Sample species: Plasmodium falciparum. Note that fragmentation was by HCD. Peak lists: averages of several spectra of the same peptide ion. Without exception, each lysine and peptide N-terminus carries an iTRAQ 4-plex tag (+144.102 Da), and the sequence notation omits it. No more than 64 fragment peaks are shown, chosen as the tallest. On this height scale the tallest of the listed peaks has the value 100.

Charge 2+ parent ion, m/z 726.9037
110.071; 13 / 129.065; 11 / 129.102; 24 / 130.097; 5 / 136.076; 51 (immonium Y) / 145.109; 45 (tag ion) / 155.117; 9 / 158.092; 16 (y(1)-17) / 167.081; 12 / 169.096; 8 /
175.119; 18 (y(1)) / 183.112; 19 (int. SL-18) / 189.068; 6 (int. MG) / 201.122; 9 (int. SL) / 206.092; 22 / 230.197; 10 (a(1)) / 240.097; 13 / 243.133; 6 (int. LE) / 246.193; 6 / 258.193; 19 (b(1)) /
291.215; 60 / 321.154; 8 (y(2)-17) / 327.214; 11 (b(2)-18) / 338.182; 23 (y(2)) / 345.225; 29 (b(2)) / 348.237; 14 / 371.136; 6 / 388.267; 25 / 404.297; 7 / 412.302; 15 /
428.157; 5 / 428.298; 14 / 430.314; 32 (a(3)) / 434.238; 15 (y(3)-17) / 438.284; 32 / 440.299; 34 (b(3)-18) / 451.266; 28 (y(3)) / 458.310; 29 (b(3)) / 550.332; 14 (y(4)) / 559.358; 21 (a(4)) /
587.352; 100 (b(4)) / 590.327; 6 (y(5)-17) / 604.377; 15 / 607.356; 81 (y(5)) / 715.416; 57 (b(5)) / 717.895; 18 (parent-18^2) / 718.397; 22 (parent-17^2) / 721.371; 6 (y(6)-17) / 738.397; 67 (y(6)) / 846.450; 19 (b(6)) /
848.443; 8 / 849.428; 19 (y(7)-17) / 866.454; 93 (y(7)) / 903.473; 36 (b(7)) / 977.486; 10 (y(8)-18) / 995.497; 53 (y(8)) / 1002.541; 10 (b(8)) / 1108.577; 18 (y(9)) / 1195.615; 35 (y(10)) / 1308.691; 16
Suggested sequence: LSLEQMGVLYR
Conf.: 99%
Lower-ranked matches: none found
Mods: only the fixed ones | Theoretical neutral mass: 1451.7928 Da | Explained intensity: 76% | Cleavages seen: 10 of 10 | Order taken from the database: none